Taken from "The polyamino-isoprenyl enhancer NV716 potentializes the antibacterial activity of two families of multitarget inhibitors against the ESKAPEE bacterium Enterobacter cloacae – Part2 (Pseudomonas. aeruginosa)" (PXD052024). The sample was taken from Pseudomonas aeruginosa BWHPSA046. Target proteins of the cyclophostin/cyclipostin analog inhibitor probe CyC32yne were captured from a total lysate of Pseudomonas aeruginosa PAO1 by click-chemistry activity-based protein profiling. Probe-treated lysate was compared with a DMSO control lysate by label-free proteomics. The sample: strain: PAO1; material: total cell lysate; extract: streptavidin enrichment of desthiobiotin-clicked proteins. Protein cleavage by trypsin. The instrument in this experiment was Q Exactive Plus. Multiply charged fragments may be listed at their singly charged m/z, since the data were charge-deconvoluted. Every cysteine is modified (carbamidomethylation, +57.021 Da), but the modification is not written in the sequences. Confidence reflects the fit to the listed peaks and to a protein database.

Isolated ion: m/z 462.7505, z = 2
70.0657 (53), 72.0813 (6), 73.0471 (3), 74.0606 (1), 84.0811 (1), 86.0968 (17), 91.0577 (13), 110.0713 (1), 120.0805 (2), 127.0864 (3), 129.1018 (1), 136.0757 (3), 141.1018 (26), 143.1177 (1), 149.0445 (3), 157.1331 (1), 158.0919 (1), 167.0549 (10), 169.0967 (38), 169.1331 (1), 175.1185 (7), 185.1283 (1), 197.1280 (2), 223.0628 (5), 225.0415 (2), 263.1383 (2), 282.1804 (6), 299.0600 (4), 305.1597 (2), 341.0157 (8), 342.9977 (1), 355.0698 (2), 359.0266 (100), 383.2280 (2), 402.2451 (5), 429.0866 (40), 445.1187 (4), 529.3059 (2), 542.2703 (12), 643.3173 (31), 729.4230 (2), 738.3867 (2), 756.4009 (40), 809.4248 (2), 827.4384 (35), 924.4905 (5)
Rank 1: PALTGYFR (very high)
Modifications: none
Precursor mass error: -0.1 ppm
Matched intensity: 56%
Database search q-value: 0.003
Organism: Pseudomonas aeruginosa
Neutral mass: 923.486 Da
Order not fixed by the main ion series: G5-F7
Labelled peaks: 70.0657 is Imm-P; 74.0606 is Imm-T; 86.0968 is Imm-L/I; 120.0805 is Imm-F; 136.0757 is Imm-Y; 141.1018 is a2; 157.1331 is internal AL-CO; 158.0919 is y1-NH3; 169.0967 is b2; 175.1185 is y1; 185.1283 is internal AL; 282.1804 is b3; 305.1597 is y2-NH3; 383.2280 is b4; 542.2703 is y4; 643.3173 is y5; 738.3867 is y6-H2O; 756.4009 is y6; 809.4248 is y7-H2O; 827.4384 is y7; 924.4905 is p